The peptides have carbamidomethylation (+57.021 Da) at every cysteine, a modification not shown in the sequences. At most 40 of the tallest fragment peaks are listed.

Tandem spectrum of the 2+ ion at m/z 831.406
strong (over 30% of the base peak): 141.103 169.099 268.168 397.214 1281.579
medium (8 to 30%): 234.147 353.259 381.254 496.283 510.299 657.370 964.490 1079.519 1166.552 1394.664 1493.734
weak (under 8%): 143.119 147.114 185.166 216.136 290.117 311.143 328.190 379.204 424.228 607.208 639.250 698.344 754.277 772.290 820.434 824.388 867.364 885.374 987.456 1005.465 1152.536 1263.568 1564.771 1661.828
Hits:
- APVLDSDGSYFIYSK | confident, 98%
Elemental formula: C77H112N16O25; Cleavages seen: 12 of 14; Precursor neutral mass: 1660.797 Da; Cleavage: one end was not made by the enzyme
Peak annotations:
m/z 141.103: a2
m/z 147.114: y1
m/z 169.099: b2
m/z 216.136: y2-H2O
m/z 234.147: y2
m/z 268.168: b3
m/z 311.143: internal-YF
m/z 328.190: internal-VLD
m/z 353.259: a4
m/z 379.204: y3-H2O
m/z 381.254: b4
m/z 397.214: y3
m/z 424.228: internal-YFI
m/z 496.283: b5
m/z 510.299: y4
m/z 657.370: y5
m/z 698.344: b7
m/z 820.434: y6
m/z 824.388: b9-H2O
m/z 964.490: y8
m/z 987.456: b10-H2O
m/z 1005.465: b10
m/z 1079.519: y9
m/z 1152.536: b11
m/z 1166.552: y10
m/z 1263.568: y11-H2O
m/z 1281.579: y11
m/z 1394.664: y12
m/z 1493.734: y13
m/z 1661.828: precursor

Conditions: Species listed for the study: Homo sapiens and Mus musculus. The study identifies proteins interacting with WSB2 in mouse testes and in a human spermatogonia cell line. Lysates were immunoprecipitated with an anti-WSB2 antibody or control IgG and the co-precipitated proteins identified by label-free LC-MS/MS. Sample conditions: material: spermatogonia cell line lysate; treatment: anti-WSB2 pull-down. Proteins were subjected to digestion with trypsin. MS used: Orbitrap Fusion Lumos. Note that fragments of known charge are reported as if singly charged.